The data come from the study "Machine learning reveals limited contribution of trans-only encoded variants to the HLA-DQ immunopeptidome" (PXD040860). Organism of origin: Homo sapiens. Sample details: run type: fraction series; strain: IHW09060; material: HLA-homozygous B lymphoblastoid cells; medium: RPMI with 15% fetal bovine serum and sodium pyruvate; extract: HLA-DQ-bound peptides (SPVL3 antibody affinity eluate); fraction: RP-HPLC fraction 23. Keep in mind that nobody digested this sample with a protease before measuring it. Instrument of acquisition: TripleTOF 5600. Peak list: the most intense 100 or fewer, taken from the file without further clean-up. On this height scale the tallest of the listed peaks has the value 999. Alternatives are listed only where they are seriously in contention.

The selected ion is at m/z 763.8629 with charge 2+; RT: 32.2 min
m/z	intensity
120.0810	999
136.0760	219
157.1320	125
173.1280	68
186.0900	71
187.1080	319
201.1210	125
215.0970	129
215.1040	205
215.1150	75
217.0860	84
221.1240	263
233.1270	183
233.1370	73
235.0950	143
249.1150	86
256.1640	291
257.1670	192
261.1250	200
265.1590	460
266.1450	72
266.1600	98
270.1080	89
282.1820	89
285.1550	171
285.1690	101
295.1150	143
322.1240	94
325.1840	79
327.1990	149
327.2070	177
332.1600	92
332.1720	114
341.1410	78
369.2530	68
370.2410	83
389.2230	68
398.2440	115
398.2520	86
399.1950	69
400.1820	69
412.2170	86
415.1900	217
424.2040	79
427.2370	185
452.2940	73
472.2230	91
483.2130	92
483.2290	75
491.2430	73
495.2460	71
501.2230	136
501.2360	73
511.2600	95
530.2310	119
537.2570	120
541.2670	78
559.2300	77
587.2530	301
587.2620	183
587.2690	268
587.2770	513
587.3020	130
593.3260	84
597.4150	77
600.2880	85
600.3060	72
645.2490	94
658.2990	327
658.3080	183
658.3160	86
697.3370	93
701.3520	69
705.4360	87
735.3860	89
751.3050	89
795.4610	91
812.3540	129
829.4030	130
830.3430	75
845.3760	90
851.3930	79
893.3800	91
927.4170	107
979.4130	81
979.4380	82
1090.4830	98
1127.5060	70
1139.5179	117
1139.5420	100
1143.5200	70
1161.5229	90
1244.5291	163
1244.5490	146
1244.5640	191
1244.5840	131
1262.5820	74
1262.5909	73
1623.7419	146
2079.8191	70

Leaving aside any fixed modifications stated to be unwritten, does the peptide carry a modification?
Nope.

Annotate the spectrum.
y2 +FV (265.1590) | y10 (1127.5060) | b2 +DV (215.1040) | b4 +GQ (400.1820) | b5 +T (501.2360) | b6 +V (600.3060) | b8 +DD (830.3430) | b9 +P (927.4170) | b10 +Y (1090.4830) | b11 +A (1161.5229) | b12 +T (1262.5820) | b5-18 (483.2130) | b8-18 (812.3540) | b11-18 (1143.5200) | b12-18 (1244.5490) | a2 (187.1080) | internal VGQ (285.1550) | internal PYA (332.1600) | internal YATF (483.2290) | immonium F (120.0810) | immonium Y (136.0760) | y2 isotope (266.1600)

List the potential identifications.
DVGQTVDDPYATFV (very strong, 99%)
Likely co-fragmented peptide: AAALALTVDLPPASSE (2+, m/z 763.42): y2 (235.0950) | y3 (322.1240) | b4 (327.2070) | b5 (398.2440) | y6 (587.2770)